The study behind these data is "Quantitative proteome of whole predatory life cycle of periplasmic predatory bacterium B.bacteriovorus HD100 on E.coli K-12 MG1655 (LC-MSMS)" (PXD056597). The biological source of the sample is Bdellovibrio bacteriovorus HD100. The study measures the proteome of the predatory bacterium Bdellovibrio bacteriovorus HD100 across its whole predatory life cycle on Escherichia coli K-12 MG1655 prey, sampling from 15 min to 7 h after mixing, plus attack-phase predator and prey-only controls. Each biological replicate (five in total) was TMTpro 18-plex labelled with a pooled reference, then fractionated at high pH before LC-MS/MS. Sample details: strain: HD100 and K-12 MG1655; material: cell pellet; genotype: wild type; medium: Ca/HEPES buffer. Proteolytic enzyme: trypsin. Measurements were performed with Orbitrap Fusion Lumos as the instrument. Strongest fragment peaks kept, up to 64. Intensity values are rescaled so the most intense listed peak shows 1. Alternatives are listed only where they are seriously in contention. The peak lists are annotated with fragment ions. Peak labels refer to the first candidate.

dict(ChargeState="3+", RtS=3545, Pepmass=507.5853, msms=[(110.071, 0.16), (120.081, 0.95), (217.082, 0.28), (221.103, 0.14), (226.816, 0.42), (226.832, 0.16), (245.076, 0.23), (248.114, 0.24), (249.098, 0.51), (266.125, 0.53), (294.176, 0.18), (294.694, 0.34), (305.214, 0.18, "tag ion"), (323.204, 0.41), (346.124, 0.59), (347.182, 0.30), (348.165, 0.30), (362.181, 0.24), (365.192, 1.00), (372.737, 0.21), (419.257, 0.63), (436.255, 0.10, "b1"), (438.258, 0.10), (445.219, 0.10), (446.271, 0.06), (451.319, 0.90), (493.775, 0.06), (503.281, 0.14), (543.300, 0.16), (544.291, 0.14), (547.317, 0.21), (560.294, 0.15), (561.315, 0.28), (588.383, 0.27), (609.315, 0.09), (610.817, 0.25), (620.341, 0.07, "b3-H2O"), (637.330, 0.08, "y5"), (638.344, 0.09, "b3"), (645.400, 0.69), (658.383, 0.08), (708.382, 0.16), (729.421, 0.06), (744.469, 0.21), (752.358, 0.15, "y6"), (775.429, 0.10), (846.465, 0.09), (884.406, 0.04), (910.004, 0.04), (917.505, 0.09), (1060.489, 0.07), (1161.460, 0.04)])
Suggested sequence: [TMTpro]-MTTMDEYVAR - very likely
PTMs: a TMTpro tag on the N-terminus
Mass error: +0.3 ppm
Matched intensity: 5%
Backbone bonds with an ion: 4 of 9
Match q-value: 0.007
Organism: Bdellovibrio bacteriovorus
Measured neutral mass: 1519.734 Da